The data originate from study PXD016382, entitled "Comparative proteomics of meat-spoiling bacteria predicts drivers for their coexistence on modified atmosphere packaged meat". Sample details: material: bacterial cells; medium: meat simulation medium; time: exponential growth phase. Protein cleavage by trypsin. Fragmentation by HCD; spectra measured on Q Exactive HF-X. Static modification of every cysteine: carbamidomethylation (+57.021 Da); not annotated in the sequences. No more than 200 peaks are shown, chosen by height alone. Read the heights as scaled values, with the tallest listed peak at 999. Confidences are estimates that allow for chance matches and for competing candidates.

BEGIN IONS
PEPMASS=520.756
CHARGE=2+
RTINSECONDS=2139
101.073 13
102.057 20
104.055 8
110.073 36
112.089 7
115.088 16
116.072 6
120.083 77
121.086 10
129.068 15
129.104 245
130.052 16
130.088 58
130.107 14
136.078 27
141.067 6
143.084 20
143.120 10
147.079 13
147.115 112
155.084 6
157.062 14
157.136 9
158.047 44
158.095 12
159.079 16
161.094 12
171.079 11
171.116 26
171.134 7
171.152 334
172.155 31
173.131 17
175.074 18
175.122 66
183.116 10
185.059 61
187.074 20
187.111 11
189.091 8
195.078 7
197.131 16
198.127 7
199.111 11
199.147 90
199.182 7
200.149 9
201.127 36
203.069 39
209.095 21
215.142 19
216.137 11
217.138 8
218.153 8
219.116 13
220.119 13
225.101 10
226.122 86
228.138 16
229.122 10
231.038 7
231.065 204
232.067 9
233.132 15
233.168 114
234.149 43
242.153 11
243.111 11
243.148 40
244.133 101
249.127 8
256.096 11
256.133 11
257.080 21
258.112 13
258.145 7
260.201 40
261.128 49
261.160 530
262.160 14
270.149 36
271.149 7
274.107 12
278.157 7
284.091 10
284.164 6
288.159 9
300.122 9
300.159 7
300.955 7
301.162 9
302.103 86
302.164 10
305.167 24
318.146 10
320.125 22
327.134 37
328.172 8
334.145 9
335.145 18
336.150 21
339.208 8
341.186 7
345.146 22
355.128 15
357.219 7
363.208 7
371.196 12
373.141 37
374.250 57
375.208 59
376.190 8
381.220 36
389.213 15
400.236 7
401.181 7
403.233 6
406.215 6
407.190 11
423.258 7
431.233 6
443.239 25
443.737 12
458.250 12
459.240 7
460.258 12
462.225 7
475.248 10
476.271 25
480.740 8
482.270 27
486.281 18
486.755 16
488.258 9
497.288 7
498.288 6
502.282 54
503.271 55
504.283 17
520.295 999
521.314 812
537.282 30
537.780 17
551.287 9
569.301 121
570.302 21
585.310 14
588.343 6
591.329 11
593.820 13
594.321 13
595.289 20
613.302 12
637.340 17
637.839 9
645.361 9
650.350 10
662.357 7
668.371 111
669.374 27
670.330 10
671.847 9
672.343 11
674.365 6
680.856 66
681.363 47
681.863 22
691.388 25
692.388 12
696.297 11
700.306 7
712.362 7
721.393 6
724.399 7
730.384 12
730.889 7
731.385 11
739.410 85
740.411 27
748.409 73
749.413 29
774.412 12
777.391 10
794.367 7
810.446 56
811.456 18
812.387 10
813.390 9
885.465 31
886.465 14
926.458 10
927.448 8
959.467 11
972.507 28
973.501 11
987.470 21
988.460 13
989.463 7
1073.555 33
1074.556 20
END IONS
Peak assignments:
- y1, 147.115
- y2, 234.149
- y3, 381.220
- y4, 482.270
- y5, 569.301
- y6, 668.371
- y7, 739.410
- y8, 810.446
- b2, 231.065
- b3, 302.103
- b4, 373.141
- y1-18, 129.104
- y1-17, 130.088
- y2-18, 216.137
- y3-18, 363.208
- y5-18, 551.287
- y7-18, 721.393
- b3-18, 284.091
- b4-18, 355.128
- a2, 203.069
- a3, 274.107
- a4, 345.146
- internal AAV, 242.153
- internal DAA, 258.112
- internal VST-18, 270.149
- internal VST, 288.159
- imm. F, 120.083
- imm. F 13C, 121.086
- y1-18 13C, 130.107
- b2 13C, 232.067
- y5 13C, 570.302
- y6 13C, 669.374
- y7 13C, 740.411
- y8 13C, 811.456
Top hit: N[+0.9840]DAAVSTFSK
Conf.: high
Modifications: deamidation on N1
Elemental formula: C44H69N11O18
Theoretical neutral mass: 1039.4822 Da
Source protein: Ribonuclease J (rnjB, A0A1D2KR52)
Location: 354-363
Taxon: Brochothrix thermosphacta
Observed mass: 1039.497 Da
Stretches of unproven order: N1-D2